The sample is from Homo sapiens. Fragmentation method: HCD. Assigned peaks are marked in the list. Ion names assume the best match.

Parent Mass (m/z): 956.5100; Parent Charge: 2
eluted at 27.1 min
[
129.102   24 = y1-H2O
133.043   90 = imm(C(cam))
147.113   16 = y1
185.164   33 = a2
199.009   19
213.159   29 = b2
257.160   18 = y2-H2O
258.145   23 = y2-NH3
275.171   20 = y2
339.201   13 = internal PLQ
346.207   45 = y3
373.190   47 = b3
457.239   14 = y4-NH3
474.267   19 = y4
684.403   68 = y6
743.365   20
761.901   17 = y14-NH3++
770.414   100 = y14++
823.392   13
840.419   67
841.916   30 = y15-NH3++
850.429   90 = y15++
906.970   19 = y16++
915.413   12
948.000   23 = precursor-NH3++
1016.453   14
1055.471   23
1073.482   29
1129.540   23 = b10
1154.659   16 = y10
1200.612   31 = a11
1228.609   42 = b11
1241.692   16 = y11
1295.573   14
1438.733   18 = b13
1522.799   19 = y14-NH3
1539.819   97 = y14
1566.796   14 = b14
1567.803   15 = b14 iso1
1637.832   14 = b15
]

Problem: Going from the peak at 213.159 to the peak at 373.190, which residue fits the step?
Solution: Measured gap 160.031 versus residue mass 160.031: a match to cysteine (C) with carbamidomethylation.

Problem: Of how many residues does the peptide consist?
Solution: Number of residues: 17.

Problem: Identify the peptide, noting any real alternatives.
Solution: VLC(cam)PSNSSQRVPLQAQK (almost certain)
Probable second peptide in the scan: GVNTVFHC(cam)ASPPPSSNNK, 2+, precursor 956.95. Ions: 743.365: y7, 840.419: y8, 915.413: b8, 1073.482: b10, 1295.573: y12